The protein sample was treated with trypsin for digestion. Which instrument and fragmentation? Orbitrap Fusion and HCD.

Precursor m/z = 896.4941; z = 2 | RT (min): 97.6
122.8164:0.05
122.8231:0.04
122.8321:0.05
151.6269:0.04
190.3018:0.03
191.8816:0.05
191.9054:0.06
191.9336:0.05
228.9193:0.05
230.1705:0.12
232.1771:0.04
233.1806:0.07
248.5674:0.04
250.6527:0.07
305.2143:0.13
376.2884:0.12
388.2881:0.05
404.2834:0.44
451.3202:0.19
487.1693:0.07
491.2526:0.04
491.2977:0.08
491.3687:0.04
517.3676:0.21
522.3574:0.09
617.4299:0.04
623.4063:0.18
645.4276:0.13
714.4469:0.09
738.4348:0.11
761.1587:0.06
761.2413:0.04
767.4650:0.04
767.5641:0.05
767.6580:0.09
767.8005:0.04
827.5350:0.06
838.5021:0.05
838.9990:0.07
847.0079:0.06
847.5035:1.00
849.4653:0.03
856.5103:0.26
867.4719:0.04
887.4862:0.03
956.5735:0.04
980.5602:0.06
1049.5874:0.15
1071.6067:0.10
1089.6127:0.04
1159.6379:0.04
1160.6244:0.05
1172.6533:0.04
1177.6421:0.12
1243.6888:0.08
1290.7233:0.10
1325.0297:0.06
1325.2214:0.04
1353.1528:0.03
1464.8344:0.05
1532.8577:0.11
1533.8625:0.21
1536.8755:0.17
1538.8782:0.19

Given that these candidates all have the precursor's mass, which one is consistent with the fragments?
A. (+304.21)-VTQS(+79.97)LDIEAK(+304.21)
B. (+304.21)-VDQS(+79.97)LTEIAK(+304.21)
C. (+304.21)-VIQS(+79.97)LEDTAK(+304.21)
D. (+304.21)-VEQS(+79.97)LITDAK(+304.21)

C fits best.

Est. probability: 0.99
Assignments: {"305.2143": "cleaved tag", "376.2884": "a1", "404.2834": "b1", "451.3202": "y1", "517.3676": "b2", "522.3574": "y2", "617.4299": "a3", "623.4063": "y3", "645.4276": "b3", "714.4469": "b4-H3PO4", "738.4348": "y4", "827.5350": "b5-H3PO4", "847.5035": "precursor-H3PO4++", "849.4653": "y5-H2O", "867.4719": "y5", "887.4862": "precursor-H2O++", "956.5735": "b6-H3PO4", "980.5602": "y6", "1049.5874": "y7-H3PO4", "1071.6067": "b7-H3PO4", "1172.6533": "b8-H3PO4", "1177.6421": "y8-H3PO4", "1243.6888": "b9-H3PO4", "1290.7233": "y9-H3PO4"}